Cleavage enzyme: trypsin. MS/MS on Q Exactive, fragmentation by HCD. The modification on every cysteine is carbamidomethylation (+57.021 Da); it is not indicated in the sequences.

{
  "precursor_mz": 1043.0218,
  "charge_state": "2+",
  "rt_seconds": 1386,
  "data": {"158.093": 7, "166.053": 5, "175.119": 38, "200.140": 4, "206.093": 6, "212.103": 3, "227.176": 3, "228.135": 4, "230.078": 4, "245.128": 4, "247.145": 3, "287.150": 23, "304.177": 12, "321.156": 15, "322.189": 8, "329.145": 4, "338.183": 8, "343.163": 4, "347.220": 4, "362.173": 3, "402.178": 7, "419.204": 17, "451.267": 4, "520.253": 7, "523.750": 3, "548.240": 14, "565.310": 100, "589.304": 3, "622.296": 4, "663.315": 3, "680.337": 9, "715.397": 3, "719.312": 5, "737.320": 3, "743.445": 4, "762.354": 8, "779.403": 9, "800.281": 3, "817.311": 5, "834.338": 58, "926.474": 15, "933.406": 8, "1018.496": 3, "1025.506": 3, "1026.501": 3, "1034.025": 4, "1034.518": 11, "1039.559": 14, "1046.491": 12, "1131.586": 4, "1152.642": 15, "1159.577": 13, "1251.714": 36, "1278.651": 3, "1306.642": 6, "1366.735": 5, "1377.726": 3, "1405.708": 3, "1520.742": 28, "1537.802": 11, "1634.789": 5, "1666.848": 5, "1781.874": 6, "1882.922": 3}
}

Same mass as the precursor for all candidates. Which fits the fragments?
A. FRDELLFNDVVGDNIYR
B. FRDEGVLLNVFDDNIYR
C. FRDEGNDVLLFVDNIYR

C, sequence FRDEGNDVLLFVDNIYR. Matched fragment ions of the b and y series: 14 for A, 14 for B and 26 for C.

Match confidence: almost certain
Ions assigned:
- y1-NH3, 158.093
- y1, 175.119
- int(NI-CO), 200.140
- int(LL), 227.176
- int(NI), 228.135
- int(ND), 230.078
- int(FV), 247.145
- b2-NH3, 287.150
- b2, 304.177
- y2-NH3, 321.156
- int(NDV), 329.145
- y2, 338.183
- int(DNI), 343.163
- int(FVD), 362.173
- b3-NH3, 402.178
- b3, 419.204
- y3, 451.267
- b9++, 523.750
- y4, 565.310
- y5-NH3, 663.315
- y5, 680.337
- b6, 719.312
- y6, 779.403
- b7-NH3, 817.311
- b7, 834.338
- y7, 926.474
- b8, 933.406
- a9, 1018.496
- prec-H2O++, 1034.025
- prec-NH3++, 1034.518
- y8, 1039.559
- b9, 1046.491
- a10, 1131.586
- y9, 1152.642
- b10, 1159.577
- y10, 1251.714
- a11, 1278.651
- b11, 1306.642
- y11, 1366.735
- a12, 1377.726
- b12, 1405.708
- b13, 1520.742
- y13, 1537.802
- b14, 1634.789
- y14, 1666.848
- y15, 1781.874